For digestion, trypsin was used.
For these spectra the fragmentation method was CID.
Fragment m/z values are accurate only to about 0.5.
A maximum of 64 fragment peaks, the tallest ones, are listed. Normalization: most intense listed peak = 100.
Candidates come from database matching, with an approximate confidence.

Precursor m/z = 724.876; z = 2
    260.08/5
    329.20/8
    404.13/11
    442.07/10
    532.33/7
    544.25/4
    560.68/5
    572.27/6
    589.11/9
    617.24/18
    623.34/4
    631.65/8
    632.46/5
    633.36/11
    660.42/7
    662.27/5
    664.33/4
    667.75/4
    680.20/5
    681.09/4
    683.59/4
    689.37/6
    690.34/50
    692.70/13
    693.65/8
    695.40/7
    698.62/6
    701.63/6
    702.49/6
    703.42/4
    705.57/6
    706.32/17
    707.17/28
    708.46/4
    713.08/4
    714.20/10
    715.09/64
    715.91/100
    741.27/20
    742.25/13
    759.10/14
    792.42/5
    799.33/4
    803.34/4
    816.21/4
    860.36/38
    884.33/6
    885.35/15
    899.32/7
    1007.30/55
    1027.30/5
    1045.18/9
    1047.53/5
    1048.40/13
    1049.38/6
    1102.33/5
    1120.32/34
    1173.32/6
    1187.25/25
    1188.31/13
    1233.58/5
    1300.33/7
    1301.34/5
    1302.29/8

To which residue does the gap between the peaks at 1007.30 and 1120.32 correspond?
Subtraction gives 113.02, which matches the residue mass of leucine or isoleucine (L/I) (113.08).

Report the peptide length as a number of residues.
14 residues in total.

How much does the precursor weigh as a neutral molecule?
1447.737 Da, calculated as (m/z − 1.00728) × 2.

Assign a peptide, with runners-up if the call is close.
1) NTLIM(ox)GLGTQGAEK	confident, 99%

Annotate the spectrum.
404.13 y4, 633.36 y6, 690.34 y7, 803.34 y8, 860.36 y9, 1007.30 y10, 1120.32 y11, 560.68 y11 2+, 1233.58 y12, 617.24 y12 2+, 667.75 y13 2+, 329.20 b3, 442.07 b4, 589.11 b5, 759.10 b7, 816.21 b8, 1045.18 b10, 1173.32 b12, 1302.29 b13, 572.27 b5-NH3, 741.27 b7-H2O, 799.33 b8-NH3, 899.32 b9-H2O, 1027.30 b10-H2O, 715.91 parent-H2O 2+

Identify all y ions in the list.
y4, y6, y7, y8, y9, y10, y11, y12 and y13.

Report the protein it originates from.
E3 ubiquitin-protein ligase MIB1 (MIB1, Q86YT6), residues 736 to 749.

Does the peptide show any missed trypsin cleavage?
No.

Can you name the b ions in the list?
b3, b4, b5, b7, b8, b10, b12 and b13.